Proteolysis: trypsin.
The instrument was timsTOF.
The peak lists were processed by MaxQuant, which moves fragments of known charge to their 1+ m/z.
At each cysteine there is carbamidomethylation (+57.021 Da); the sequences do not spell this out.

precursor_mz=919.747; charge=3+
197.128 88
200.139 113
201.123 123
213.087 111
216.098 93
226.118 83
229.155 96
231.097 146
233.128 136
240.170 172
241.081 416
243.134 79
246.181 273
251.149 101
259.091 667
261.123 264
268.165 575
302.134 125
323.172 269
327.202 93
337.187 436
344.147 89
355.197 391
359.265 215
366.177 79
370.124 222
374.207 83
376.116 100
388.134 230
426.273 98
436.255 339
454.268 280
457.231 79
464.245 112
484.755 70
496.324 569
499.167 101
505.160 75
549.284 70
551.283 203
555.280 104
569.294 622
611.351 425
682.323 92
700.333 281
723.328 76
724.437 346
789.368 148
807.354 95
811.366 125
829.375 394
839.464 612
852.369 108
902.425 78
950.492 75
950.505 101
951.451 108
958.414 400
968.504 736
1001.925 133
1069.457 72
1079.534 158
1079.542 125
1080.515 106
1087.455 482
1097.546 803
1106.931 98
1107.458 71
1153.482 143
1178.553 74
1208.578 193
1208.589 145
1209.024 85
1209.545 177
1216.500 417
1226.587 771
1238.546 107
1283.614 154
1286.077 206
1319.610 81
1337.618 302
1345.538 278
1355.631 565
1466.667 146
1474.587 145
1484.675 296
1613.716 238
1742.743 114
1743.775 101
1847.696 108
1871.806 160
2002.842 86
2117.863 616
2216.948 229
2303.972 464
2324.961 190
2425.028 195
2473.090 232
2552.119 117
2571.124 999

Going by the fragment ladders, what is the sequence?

The precursor's neutral mass is 2756.219 Da, given m/z 919.747 and charge 3+.

y series (read from the C-terminus; start 19.018, water plus a proton):
y2 246.181: +227.163 = a mass that would fit K + V
y3 359.265: +113.084 = L/I
y4 496.324: +137.059 = H
y5 611.351: +115.027 = D
y6 724.437: +113.086 = L/I
y7 839.464: +115.027 = D
y8 968.504: +129.040 = E
y9 1097.546: +129.042 = E
y10 1226.587: +129.041 = E
y11 1355.631: +129.044 = E
y12 1484.675: +129.044 = E
y13 1613.716: +129.041 = E
y15 1871.806: +258.090 = perhaps E + E
y16 2002.842: +131.036 = M
y17 2117.863: +115.021 = D
y18 2216.948: +99.085 = V
y19 2303.972: +87.024 = S
y ion 2571.124: +267.152 = a gap (residues unknown)
Mass difference, last y ion to MH+: 186.10 = a mass that would fit S + V

The steps fix {186.10}{267.152}SVDM{258.090}EEEEEEDLDHL{227.163}, where a mass stands for residues that they leave open. Read L as L or I.

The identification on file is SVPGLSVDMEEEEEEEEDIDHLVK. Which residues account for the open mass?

186.10 Da is SV, whose residues add up to 186.100.
267.152 Da is PGL, whose residues add up to 267.158.
258.090 Da is EE, whose residues add up to 258.085.
227.163 Da is VK, whose residues add up to 227.163.
Calculated mass 2756.222 Da; observed 2756.219 Da.

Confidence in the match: confident
Peak identities:
  2571.124 y(22)
  1097.546 y(9)
  1226.587 y(10)
  968.504 y(8)
  259.091 internal-EE
  569.294 internal-PGLSVD
  2117.863 y(17)
  839.464 y(7)
  268.165 internal-PGL
  496.324 y(4)
  1355.631 y(11)
  2303.972 y(19)
  611.351 y(5)
  241.081 internal-EE-H2O
  355.197 internal-PGLS
  724.437 y(6)
  436.255 b(5)-H2O
  1337.618 y(11)-H2O
  1484.675 y(12)
  454.268 b(5)
  246.181 y(2)
  323.172 b(4)-H2O
  1613.716 y(13)
  388.134 internal-EEE
  2216.948 y(18)
  370.124 internal-EEE-H2O
  359.265 y(3)
  1286.077 y(22)²⁺
  1208.578 y(10)-H2O
  1871.806 y(15)
  1079.534 y(9)-H2O
  231.097 internal-EE-CO
  1466.667 y(12)-H2O
  1001.925 y(16)²⁺
  302.134 internal-SVD
  201.123 internal-LS
  1080.515 y(9)-NH3
  251.149 internal-HL
  376.116 internal-DME
  426.273 a(5)
  229.155 y(2)-NH3
  807.354 y(13)²⁺
  344.147 internal-DID
  197.128 internal-VP
  2002.842 y(16)
  1209.024 y(20)²⁺
  366.177 internal-IDH
  505.160 internal-DMEE
  950.492 y(8)-H2O
  484.755 y(8)²⁺